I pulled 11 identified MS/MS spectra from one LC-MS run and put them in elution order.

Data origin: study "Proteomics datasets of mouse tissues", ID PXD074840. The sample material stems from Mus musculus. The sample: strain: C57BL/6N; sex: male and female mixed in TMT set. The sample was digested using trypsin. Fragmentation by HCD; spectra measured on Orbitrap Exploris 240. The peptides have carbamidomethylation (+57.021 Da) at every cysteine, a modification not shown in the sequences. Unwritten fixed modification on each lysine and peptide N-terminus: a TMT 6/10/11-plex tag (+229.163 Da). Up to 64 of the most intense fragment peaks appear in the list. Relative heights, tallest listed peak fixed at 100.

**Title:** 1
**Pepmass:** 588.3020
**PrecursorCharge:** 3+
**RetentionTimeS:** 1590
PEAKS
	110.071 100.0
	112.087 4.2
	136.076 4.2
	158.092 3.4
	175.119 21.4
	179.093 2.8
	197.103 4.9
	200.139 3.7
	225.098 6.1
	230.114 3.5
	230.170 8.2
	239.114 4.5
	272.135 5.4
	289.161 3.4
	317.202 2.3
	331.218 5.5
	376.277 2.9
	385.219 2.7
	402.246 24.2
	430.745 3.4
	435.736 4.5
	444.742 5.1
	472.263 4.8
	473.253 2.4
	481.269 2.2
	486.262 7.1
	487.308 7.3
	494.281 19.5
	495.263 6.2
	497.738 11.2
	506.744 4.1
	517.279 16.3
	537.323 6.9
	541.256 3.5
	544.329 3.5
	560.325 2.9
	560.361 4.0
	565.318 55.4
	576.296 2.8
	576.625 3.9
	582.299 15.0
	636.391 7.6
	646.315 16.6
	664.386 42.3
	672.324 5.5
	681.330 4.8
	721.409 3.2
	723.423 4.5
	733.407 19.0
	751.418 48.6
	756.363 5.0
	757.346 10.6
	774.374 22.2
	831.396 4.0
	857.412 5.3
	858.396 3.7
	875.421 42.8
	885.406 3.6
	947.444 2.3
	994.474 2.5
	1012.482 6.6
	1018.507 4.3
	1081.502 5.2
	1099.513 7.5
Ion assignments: Imm-H (110.07); Imm-R-NH3 (112.09); Imm-Y (136.08); y1-NH3 (158.09); y1 (175.12); SH-CO internal (197.10); SH internal (225.10); TQ internal (230.11); whole tag (230.17); HT internal (239.11); y2-NH3 (272.14); y2 (289.16); b1 (331.22); y3-NH3 (385.22); y3 (402.25); b6-H2O++ (435.74); b6++ (444.74); b7-H2O++ (486.26); b2 (494.28); b7++ (495.26); y8-H2O++ (497.74); y8++ (506.74); a3 (537.32); y9-H2O++ (541.26); b3 (565.32); parent-H2O+++ (582.30); a4 (636.39); y5 (646.32); b4 (664.39); b10-H2O++ (672.32); b10++ (681.33); a5 (723.42); b5-H2O (733.41); b5 (751.42); y6-H2O (756.36); y6-NH3 (757.35); y6 (774.37); y7-H2O (857.41); y7-NH3 (858.40); y7 (875.42); y8-H2O (994.47); y8 (1012.48); y9-H2O (1081.50); y9 (1099.51)
Candidate sequences:
1. TYAVSHTQEDLNR | 0.99

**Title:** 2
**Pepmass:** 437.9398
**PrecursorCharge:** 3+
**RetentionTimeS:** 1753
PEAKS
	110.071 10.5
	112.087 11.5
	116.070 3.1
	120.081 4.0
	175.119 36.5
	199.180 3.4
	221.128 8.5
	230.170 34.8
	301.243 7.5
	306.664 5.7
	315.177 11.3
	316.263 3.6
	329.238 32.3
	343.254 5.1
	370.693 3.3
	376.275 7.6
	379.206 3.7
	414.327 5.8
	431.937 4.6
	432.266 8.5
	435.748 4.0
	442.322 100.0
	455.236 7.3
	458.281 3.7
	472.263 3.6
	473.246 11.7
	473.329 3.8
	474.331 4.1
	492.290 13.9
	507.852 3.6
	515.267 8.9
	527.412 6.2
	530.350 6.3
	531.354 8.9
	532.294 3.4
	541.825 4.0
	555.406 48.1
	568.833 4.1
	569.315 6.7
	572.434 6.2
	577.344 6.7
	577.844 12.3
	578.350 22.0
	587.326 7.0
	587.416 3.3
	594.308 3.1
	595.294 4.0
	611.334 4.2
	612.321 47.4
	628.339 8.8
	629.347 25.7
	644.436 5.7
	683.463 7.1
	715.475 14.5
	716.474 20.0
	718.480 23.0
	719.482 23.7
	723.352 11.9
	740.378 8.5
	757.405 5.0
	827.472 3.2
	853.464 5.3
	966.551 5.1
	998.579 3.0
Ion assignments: Imm-R-NH3 (112.09); y1 (175.12); whole tag (230.17); a1 (301.24); y5-NH3++ (306.66); y5++ (315.18); b1 (329.24); y6-NH3++ (370.69); y6++ (379.21); a2 (414.33); parent-H2O+++ (431.94); parent-NH3+++ (432.27); y7++ (435.75); b2 (442.32); PSNR internal (455.24); y8++ (492.29); y4-NH3 (515.27); a3 (527.41); y4 (532.29); b3 (555.41); y5-H2O (611.33); y5-NH3 (612.32); y5 (629.35); b4 (683.46); y6-NH3 (740.38); y6 (757.41); y7-NH3 (853.46); y8-NH3 (966.55)
Candidate sequences:
1. VLIQPSNRR | 0.99

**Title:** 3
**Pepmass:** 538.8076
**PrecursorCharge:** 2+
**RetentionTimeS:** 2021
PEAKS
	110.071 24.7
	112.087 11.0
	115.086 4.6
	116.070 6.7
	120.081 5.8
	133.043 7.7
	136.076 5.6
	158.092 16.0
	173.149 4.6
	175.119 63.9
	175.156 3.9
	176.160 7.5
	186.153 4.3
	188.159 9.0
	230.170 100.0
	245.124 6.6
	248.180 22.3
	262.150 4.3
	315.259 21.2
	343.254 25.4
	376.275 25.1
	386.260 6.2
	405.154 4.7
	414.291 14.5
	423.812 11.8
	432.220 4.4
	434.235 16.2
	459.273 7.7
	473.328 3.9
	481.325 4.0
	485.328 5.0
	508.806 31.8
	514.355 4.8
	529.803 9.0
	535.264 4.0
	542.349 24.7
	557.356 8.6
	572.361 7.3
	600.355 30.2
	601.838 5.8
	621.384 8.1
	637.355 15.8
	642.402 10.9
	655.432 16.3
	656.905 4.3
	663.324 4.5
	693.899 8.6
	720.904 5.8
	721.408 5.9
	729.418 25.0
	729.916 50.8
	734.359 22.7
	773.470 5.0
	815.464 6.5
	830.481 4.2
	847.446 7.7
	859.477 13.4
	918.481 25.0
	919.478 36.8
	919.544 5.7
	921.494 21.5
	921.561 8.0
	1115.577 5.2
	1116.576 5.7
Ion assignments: Imm-R-NH3 (112.09); Imm-C(cam) (133.04); y1-NH3 (158.09); y1 (175.12); whole tag (230.17); y2-NH3 (245.12); y2 (262.15); a1 (315.26); b1 (343.25); y3-NH3 (405.15); b2 (414.29); a3 (514.36); parent-H2O++ (529.80); y4 (535.26); b3 (542.35); b4 (655.43); y5 (663.32); y6 (734.36); b5 (815.46)
Candidate sequences:
1. IAQLCSR | 0.99

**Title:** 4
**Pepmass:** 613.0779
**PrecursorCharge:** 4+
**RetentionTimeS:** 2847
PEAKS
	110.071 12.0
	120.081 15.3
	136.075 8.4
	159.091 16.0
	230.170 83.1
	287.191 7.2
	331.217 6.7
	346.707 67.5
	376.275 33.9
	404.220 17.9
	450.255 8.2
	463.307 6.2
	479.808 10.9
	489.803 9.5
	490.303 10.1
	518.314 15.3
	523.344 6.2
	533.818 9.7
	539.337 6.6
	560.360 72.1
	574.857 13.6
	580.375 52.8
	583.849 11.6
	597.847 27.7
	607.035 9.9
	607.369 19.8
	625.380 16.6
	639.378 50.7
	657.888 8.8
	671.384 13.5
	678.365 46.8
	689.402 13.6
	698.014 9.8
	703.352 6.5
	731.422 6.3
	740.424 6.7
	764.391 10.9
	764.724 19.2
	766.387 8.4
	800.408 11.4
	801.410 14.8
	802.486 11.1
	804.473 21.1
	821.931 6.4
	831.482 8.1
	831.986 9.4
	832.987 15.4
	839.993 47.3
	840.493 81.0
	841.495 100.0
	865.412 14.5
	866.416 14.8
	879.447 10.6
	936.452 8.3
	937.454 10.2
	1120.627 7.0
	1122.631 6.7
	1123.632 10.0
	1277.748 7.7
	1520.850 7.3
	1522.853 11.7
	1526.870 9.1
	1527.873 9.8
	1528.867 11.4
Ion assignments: Imm-F (120.08); Imm-W (159.09); whole tag (230.17); y3++ (346.71); y1 (376.28); y4++ (404.22); b5++ (490.30); b6++ (533.82); b7++ (597.85); b8++ (671.38); b10++ (821.93); b11++ (879.45)
Candidate sequences:
1. SKFSASQFWDDCRK | 0.99
Likely also present: GYLDKLEPSK, 3+, precursor 613.04. Ions: b2 (450.26); y2 (463.31); y3 (560.36); b4 (678.37); y4 (689.40); y5 (802.49); b7 (1277.75)

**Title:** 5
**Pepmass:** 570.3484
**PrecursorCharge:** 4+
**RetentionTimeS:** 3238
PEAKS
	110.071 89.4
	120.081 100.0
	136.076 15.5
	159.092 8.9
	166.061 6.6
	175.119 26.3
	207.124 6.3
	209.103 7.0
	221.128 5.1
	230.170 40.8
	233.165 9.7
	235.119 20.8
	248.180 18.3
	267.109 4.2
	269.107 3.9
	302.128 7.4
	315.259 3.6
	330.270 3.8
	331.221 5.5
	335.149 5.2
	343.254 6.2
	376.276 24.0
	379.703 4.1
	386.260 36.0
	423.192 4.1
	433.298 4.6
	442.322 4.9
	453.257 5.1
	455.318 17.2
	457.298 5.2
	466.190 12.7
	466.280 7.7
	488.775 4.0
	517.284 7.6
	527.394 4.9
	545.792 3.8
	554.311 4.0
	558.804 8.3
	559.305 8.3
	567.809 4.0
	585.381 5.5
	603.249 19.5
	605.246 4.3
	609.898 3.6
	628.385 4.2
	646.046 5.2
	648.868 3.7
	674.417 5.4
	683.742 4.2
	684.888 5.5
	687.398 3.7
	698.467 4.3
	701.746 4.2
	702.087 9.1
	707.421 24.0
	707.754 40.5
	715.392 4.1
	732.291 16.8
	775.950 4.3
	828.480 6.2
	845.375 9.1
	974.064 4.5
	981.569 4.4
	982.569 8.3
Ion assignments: Imm-Y (136.08); y1 (175.12); whole tag (230.17); a1 (315.26); b1 (343.25); y7++ (466.28); b3 (585.38); b6++ (609.90); y13+++ (646.05); b7++ (674.42); y4-NH3 (687.40); b4 (698.47); b13+++ (702.09)
Candidate sequences:
1. LIELYKEAGVGKDR | 0.90

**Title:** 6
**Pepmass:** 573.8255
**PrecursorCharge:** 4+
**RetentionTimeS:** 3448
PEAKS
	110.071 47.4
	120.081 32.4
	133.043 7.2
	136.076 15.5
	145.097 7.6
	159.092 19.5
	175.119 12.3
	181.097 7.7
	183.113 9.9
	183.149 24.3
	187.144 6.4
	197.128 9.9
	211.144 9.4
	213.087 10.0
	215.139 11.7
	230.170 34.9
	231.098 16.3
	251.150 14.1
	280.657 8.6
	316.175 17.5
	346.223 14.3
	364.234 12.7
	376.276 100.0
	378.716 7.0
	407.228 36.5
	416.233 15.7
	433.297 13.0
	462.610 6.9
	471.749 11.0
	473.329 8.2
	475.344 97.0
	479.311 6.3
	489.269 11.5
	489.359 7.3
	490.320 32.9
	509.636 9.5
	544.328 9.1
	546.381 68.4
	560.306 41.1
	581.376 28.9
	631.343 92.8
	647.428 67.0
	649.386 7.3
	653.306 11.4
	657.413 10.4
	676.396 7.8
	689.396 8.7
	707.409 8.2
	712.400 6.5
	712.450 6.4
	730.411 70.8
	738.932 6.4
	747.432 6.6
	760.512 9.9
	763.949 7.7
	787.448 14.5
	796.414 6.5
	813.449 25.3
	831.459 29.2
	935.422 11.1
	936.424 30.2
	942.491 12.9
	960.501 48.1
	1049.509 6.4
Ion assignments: Imm-F (120.08); y1 (175.12); whole tag (230.17); b2++ (251.15); b9+++ (509.64); y5 (653.31); b8++ (707.41); b9++ (763.95)
Candidate sequences:
1. DRPKEESLLLFEAMR | 0.90

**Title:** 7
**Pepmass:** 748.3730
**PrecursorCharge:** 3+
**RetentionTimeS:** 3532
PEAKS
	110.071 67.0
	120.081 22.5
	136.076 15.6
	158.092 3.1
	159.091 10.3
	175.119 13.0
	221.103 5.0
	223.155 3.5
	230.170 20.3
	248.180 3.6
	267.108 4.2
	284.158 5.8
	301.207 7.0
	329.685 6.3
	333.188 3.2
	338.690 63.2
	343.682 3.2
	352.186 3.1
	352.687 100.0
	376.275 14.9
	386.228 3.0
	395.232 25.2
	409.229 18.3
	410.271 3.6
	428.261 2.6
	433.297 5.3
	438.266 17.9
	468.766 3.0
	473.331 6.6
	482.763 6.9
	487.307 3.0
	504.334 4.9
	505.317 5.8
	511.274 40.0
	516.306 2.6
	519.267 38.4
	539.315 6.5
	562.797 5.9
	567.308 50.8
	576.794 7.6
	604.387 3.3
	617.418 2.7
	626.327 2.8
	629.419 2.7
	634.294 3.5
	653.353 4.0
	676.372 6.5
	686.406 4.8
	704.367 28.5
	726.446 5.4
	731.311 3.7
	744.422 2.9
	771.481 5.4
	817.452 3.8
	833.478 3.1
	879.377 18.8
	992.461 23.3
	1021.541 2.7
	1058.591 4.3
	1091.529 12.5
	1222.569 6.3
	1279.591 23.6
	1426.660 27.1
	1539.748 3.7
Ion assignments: Imm-H (110.07); Imm-F (120.08); y1-NH3 (158.09); Imm-W (159.09); y1 (175.12); whole tag (230.17); HE internal (267.11); b3++ (284.16); b1 (301.21); y3 (333.19); b4-H2O++ (343.68); b4++ (352.69); b5++ (409.23); a2 (410.27); b2 (438.27); b6++ (482.76); b7++ (511.27); y4 (519.27); a3 (539.32); b3 (567.31); b8++ (576.79); b9++ (626.33); y5 (634.29); a4 (676.37); b4 (704.37); y6-NH3 (731.31); b5 (817.45); y7 (879.38); y8 (992.46); b7 (1021.54); y9 (1091.53); y10 (1222.57); y11 (1279.59); y12 (1426.66); y13 (1539.75)
Candidate sequences:
1. AHEHIFGMVLMNDWSAR | 0.99

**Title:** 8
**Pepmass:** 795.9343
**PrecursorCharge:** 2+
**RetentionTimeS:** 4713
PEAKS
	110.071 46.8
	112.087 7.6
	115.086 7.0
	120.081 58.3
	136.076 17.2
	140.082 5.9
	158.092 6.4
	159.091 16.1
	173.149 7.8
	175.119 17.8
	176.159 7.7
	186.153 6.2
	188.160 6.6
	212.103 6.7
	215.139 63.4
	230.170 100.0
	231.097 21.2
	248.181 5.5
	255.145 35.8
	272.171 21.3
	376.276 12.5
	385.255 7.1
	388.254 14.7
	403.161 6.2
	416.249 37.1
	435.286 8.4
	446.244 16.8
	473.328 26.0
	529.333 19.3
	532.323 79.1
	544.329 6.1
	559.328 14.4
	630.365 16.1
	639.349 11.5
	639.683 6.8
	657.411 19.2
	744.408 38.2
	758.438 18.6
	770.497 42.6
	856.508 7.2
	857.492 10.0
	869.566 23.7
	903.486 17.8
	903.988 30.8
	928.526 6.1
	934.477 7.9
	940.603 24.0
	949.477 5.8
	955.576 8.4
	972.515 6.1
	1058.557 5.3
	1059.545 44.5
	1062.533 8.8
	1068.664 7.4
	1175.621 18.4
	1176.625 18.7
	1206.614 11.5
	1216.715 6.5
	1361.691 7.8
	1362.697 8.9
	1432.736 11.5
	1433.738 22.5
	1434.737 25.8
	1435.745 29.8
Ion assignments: Imm-R-NH3 (112.09); Imm-F (120.08); y1-NH3 (158.09); Imm-W (159.09); y1 (175.12); whole tag (230.17); y2-NH3 (255.15); y2 (272.17); y3 (385.26); a1 (388.25); TWD internal (403.16); b1 (416.25); b2 (529.33); y4 (532.32); b4 (758.44); y7 (934.48); b6 (1059.55); y8 (1062.53); y9 (1175.62); y9 13C (1176.63); b7 (1206.61)
Candidate sequences:
1. WLQTWDFLPR | 0.99

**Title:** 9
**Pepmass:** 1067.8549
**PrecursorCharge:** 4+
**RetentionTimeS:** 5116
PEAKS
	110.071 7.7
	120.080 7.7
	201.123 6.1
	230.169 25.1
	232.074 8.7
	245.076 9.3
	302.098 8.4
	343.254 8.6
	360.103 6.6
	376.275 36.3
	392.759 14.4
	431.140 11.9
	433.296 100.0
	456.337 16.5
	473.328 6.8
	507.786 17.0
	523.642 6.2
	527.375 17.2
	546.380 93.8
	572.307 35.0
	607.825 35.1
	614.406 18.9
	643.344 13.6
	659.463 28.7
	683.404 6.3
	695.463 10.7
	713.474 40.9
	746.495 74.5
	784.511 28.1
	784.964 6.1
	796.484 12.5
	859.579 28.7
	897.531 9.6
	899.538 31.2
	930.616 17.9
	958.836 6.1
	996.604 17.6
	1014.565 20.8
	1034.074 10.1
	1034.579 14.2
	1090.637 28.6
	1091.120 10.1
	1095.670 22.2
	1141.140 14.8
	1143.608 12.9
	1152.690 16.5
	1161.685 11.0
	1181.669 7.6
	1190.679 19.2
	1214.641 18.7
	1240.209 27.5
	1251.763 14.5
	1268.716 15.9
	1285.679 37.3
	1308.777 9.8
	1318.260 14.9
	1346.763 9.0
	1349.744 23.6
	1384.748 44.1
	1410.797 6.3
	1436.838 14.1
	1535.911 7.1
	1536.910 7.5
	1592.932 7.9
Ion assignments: TV internal (201.12); whole tag (230.17); AC internal (232.07); DE internal (245.08); ADD internal (302.10); b1 (343.25); DDE internal (360.10); y1 (376.28); ADDE internal (431.14); y2 (433.30); b2 (456.34); b3 (527.38); y3 (546.38); b4 (614.41); y4 (659.46); PNNK internal (683.40); b5-H2O (695.46); b5 (713.47); y5 (746.50); b6 (784.51); PNNKI internal (796.48); y6 (859.58); PNNKIT internal (897.53); b7 (899.54); y7 (930.62); b8 (1014.57); b16++ (1034.07); b16++ 13C (1034.58); y8 (1090.64); b18++ (1141.14); b9 (1143.61); y9 (1161.69); b19-H2O++ (1181.67); b19++ (1190.68); b10 (1214.64); b20++ (1240.21); b21++ (1268.72); b11 (1285.68); b22++ (1318.26); b23++ (1346.76); y11 (1349.74); b12 (1384.75); b24++ (1410.80)
Candidate sequences:
1. LIASVADDEAAVPNNKITVVGVGQVGMACAISILGK | 0.99

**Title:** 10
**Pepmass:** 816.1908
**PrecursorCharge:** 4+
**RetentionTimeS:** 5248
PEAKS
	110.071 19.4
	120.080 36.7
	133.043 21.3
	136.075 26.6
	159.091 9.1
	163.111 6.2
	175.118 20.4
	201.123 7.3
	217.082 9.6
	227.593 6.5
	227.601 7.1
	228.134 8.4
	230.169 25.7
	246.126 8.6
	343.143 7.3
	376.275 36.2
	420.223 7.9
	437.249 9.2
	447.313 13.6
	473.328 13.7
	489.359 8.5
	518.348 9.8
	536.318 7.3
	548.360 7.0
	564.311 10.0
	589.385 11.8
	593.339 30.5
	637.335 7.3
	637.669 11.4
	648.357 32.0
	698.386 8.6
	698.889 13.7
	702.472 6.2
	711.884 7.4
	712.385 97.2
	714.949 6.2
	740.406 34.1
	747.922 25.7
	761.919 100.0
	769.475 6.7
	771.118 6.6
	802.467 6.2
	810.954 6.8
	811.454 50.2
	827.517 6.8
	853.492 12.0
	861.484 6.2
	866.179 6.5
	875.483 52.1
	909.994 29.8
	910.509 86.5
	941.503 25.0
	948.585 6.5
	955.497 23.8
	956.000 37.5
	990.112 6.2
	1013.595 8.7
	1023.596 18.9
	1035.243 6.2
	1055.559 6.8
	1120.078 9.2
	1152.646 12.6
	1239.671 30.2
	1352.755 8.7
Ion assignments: Imm-F (120.08); Imm-C(cam) (133.04); Imm-Y (136.08); y1 (175.12); IS internal (201.12); SE internal (217.08); QV internal (228.13); whole tag (230.17); y3-NH3 (420.22); y3 (437.25); y4 (536.32); b8++ (564.31); y5 (593.34); b10++ (648.36); b11++ (712.39); y6 (740.41); b12++ (761.92); b13++ (811.45); y7 (853.49); b14++ (875.48); y8 (910.51); b15++ (955.50); b15++ 13C (956.00); y9 (1023.60); b17++ (1055.56); b18++ (1120.08); y10 (1152.65); y11 (1239.67); y12 (1352.76)
Candidate sequences:
1. NCLLRPGSPAQVVQCISELGIFGVYVR | 0.99

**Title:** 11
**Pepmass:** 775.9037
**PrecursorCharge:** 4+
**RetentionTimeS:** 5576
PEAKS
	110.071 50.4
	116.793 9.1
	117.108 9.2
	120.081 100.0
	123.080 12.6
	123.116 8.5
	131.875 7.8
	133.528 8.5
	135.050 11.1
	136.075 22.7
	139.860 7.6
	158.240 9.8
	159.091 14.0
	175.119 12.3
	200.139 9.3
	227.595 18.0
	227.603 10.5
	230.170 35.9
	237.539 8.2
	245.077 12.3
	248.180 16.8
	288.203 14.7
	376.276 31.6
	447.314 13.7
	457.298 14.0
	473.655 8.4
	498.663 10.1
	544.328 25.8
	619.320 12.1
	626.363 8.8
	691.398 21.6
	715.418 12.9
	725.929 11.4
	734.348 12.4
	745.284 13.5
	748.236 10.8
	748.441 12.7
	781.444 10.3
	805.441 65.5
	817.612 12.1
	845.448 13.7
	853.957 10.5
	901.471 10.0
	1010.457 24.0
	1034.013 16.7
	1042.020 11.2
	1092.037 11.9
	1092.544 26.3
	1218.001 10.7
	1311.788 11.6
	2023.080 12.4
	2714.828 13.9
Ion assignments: Imm-F (120.08); y1 (175.12); whole tag (230.17); y2 (288.20); b2 (457.30); b3 (544.33); y5 (619.32); b4 (691.40); DELK internal (715.42); y6 (734.35); b5 (805.44); y8 (1010.46); y16++ (1092.04); y16++ 13C (1092.54)
Candidate sequences:
1. NLSFNITEDELKEVFEDAMEIR | 0.90